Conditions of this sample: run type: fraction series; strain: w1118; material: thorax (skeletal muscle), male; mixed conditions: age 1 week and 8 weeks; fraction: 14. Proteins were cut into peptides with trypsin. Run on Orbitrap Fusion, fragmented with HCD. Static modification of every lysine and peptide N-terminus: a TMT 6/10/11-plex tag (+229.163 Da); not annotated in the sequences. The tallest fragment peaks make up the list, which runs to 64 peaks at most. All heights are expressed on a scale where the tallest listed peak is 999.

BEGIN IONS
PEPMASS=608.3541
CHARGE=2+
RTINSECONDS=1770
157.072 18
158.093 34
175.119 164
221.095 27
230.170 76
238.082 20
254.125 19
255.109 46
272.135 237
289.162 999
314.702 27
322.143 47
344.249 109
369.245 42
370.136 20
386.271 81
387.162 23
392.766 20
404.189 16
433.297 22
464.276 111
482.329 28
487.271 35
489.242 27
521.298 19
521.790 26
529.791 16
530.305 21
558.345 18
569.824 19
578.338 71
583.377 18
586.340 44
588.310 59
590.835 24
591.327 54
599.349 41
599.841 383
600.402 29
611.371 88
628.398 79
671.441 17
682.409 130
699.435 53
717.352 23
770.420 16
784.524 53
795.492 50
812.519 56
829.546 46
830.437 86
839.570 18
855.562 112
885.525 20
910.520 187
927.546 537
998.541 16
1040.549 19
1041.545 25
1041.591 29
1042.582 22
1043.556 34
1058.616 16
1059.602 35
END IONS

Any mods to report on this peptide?
Negative.

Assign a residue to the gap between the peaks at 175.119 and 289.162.
For a gap of 114.043, the match is asparagine (N), with residue mass 114.043.

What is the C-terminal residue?
Arginine (R)

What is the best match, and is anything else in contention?
RLEAIDNR [99%]

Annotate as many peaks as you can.
158.093 y1-NH3, 175.119 y1, 230.170 intact tag, 272.135 y2-NH3, 289.162 y2, 386.271 b1, 387.162 y3-NH3, 404.189 y3, 464.276 b6^2+, 482.329 b2-NH3, 521.298 b7^2+, 588.310 y5, 599.349 parent-H2O^2+, 599.841 parent-NH3^2+, 600.402 a3, 611.371 b3-NH3, 628.398 b3, 671.441 a4, 682.409 b4-NH3, 699.435 b4, 717.352 y6, 784.524 a5, 795.492 b5-NH3, 812.519 b5, 830.437 y7, 910.520 b6-NH3, 927.546 b6, 1041.591 b7

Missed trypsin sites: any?
Yes, 1: after R1.

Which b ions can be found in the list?
b1, b3, b4, b5, b6 and b7.

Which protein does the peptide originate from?
Spectrin beta chain (beta-Spec, Q00963), residues 820 to 827.